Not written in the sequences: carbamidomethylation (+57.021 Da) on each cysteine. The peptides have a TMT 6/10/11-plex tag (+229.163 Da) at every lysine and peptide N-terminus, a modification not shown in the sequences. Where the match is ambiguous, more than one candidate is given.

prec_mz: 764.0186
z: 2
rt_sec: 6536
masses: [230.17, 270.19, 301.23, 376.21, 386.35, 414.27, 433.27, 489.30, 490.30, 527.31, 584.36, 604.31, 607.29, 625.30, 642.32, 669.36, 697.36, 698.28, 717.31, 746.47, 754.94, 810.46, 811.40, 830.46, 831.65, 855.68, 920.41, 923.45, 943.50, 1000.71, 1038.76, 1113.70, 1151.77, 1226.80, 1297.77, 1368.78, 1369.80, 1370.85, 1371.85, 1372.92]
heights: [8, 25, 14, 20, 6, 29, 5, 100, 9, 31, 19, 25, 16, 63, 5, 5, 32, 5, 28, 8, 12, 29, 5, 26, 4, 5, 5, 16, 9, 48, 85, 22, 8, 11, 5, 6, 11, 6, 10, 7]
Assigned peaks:
* 376.21 = y1 +K
* 489.30 = y2 +L
* 604.31 = y3 +D
* 717.31 = y4 +L
* 830.46 = y5 +L
* 943.50 = y6 +L
* 1000.71 = y7 +G
* 1113.70 = y8 +L
* 1226.80 = y9 +L
* 301.23 = b1 +A
* 414.27 = b2 +L
* 527.31 = b3 +L
* 584.36 = b4 +G
* 697.36 = b5 +L
* 810.46 = b6 +L
* 923.45 = b7 +L
* 1038.76 = b8 +D
* 1151.77 = b9 +L
* 386.35 = a2
* 669.36 = a5
* 754.94 = p-H2O²⁺
* 490.30 = y2+i
* 698.28 = b5+i
* 811.40 = b6+i
* 831.65 = y5+i
Best hit: ALLGLLLDLK
Assignment confidence: 99%
Calculated mass: 1526.0213 Da; Precursor error: +0.9 ppm; Backbone bonds with an ion: 9 of 9; From protein: Plasma membrane calcium-transporting ATPase 1 (ATP2B1, P20020); Location: 548-557; Species: Homo sapiens; Observed mass: 1526.023 Da

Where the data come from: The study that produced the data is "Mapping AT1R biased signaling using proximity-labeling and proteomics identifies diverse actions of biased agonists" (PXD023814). Sample source (organism): Homo sapiens. Sample conditions: material: cells (streptavidin-enriched proximity-labeled proteins); genotype: doxycycline-inducible AT1R-APEX overexpression; extract: biotin-streptavidin enrichment; method: TMT multiplexed labeling, Orbitrap. For digestion, trypsin was used. Dissociation method: CID. MS2 resolution: low (0.5 m/z tolerance).